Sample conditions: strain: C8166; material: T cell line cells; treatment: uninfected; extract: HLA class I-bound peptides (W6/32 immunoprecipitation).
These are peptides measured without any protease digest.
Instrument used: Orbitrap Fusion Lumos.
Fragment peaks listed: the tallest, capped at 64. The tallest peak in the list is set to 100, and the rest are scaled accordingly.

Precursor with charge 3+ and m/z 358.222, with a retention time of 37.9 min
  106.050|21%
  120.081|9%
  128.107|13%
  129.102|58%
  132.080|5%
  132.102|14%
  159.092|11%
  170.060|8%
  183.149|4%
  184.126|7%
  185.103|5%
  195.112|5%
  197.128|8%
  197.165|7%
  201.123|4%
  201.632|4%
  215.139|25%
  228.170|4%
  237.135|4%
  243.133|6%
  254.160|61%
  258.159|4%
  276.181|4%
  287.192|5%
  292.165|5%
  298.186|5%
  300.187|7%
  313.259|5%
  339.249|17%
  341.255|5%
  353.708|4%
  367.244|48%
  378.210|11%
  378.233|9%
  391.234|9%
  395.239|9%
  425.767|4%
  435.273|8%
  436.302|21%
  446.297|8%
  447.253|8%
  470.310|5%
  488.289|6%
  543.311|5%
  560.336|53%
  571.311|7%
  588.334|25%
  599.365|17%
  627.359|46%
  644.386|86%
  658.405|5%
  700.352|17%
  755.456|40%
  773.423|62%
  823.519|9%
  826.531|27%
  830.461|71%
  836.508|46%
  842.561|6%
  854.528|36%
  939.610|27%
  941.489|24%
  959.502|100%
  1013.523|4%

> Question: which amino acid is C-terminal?
It is serine (S).

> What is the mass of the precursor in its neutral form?
1071.644 Da, from (m/z − 1.00728) × 3.

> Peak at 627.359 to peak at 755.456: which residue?
The distance between the peaks is 128.097, which fits the residue mass of lysine (K), 128.095.

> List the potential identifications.
PRLPYKVLS
Confidence in the match: very strong, 99%
Runners-up: -

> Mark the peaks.
106.050 = y1, 184.126 = b3(2+), 201.123 = y2-H2O, 215.139 = y4-NH3(2+), 237.135 = b2-NH3, 254.160 = b2, 339.249 = a3, 341.255 = int(KVL), 353.708 = y6(2+), 367.244 = b3, 378.233 = b6(2+), 391.234 = int(YKV), 446.297 = y4, 488.289 = int(PYKV), 599.365 = a5, 627.359 = b5, 755.456 = b6, 826.531 = a7, 836.508 = b7-H2O, 854.528 = b7

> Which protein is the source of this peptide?
Ubiquitin-fold modifier 1 (UFM1, P61960), residues 14 to 22.

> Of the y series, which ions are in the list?
y1, y4 and y6.

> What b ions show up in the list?
b2, b3, b5, b6 and b7.

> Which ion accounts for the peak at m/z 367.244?
The peak at m/z 367.244 is the ion b3, which here means the first 3 residues (PRL), charge 1+.